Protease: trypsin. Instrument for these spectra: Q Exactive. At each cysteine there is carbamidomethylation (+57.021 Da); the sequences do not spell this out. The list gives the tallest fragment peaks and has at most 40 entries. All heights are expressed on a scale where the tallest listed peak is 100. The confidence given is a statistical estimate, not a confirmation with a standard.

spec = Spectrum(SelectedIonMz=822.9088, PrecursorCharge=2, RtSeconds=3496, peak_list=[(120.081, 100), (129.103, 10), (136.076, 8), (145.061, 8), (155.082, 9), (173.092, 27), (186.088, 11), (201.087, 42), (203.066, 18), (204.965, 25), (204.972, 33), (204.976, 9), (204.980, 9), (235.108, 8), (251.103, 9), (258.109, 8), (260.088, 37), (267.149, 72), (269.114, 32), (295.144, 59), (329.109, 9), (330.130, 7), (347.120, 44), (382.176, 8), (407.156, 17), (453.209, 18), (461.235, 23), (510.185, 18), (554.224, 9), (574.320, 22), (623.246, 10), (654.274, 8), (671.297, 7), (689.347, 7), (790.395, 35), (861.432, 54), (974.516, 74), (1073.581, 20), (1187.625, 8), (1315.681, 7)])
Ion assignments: y4 (461.24); y5 +I (574.32); y6 +D (689.35); y7 +T (790.40); y8 +A (861.43); y9 +L (974.52); y10 +V (1073.58); y11 +N (1187.63); y13 +GA (1315.68); b2 +AE (201.09); b3 +E (330.13); b7 (671.30); y1-H2O (129.10); b6-H2O (554.22); b7-NH3 (654.27); a2 (173.09); internal EGA (258.11)
Plausible peptides:
#1 AEEGANVLATDINAEK, 0.99
Mods: none | Theoretical neutral mass: 1643.8002 Da | Precursor error: +1.7 ppm | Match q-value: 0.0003 | Termini: one end was not made by the enzyme | Order not fixed by the main ion series: A1-E2, G4-A5, N13-K16